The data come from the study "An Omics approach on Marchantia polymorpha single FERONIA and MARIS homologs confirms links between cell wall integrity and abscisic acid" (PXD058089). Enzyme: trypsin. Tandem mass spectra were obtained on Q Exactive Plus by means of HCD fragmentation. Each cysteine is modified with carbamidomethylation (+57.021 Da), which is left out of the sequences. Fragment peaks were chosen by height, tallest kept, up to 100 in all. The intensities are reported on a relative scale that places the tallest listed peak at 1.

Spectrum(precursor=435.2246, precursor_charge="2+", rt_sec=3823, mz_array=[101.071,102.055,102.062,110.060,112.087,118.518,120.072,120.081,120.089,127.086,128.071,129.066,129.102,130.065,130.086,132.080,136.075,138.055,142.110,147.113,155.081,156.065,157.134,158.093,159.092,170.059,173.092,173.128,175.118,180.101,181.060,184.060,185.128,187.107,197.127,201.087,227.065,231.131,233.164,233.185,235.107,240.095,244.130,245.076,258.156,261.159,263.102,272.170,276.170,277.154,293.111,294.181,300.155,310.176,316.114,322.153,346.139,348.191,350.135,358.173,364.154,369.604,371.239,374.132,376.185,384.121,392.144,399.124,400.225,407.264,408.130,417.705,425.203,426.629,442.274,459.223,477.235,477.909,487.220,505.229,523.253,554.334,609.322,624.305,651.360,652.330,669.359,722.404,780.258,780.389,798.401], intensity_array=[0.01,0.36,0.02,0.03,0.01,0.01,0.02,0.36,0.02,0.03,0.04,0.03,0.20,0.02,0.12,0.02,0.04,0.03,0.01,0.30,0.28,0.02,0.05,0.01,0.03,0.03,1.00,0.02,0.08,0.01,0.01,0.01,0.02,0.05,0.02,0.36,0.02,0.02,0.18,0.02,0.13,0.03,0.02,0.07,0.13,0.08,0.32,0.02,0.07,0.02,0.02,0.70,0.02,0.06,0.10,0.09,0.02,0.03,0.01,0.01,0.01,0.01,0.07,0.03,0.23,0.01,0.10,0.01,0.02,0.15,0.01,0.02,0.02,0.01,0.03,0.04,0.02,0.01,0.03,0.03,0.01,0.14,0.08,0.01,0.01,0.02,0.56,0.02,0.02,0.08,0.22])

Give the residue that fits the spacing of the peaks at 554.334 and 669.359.
The interval measures 115.025 and matches aspartate (D), residue mass 115.027.

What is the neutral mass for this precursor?
With 1.00728 as the proton mass, (m/z − 1.00728) × 2 = 868.435 Da.

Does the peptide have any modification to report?
No, none.

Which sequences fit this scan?
AEDFIFK (99%)

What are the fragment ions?
Imm-E	102.055
Imm-F	120.081
y1-H2O	129.102
y1-NH3	130.086
y1	147.113
a2	173.092
b2	201.087
int(ED-H2O)	227.065
int(FI-CO)	233.164
int(DF-CO)	235.107
int(ED)	245.076
int(FI)	261.159
int(DF)	263.102
y2-H2O	276.170
y2-NH3	277.154
y2	294.181
b3	316.114
int(EDF-H2O)	374.132
int(DFI)	376.185
int(EDF)	392.144
y3	407.264
int(EDFI)	505.229
int(DFIF)	523.253
y4	554.334
y5-NH3	652.330
y5	669.359
y6-H2O	780.389
y6	798.401

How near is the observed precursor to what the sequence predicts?
From the calculated m/z, 435.2238, an error of +1.8 ppm follows.

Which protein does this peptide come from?
Germin-like protein (AXG93_468s1000, A0A176VT39), residues 56 to 62 (not unique: other genes encoding it, 2).